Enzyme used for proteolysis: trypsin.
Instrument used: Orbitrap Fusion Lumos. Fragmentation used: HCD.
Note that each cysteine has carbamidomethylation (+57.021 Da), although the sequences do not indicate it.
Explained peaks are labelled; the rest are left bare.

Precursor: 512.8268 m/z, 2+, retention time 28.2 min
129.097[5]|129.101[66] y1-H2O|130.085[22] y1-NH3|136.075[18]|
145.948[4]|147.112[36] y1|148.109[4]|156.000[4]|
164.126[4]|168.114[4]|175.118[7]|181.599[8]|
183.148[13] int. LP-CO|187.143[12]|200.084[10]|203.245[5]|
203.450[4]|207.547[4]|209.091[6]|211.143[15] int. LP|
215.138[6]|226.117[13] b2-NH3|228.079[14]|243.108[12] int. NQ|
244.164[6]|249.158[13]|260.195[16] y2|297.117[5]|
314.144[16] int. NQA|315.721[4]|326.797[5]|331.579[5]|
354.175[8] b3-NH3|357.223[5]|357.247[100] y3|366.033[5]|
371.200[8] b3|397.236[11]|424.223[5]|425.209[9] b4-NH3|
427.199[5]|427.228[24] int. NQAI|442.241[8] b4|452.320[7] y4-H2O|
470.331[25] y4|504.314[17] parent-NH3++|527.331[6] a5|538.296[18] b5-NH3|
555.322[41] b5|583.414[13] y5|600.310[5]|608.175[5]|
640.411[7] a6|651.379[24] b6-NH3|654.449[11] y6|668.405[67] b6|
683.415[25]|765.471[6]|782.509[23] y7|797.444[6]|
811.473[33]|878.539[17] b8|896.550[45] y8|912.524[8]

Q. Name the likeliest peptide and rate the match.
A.
#1 KNQAILPLK [99%]

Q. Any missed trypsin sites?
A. Missed after K1; count 1.

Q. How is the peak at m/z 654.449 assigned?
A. You are looking at y6 at m/z 654.449, which corresponds to the last 6 residues (AILPLK), charge 1+.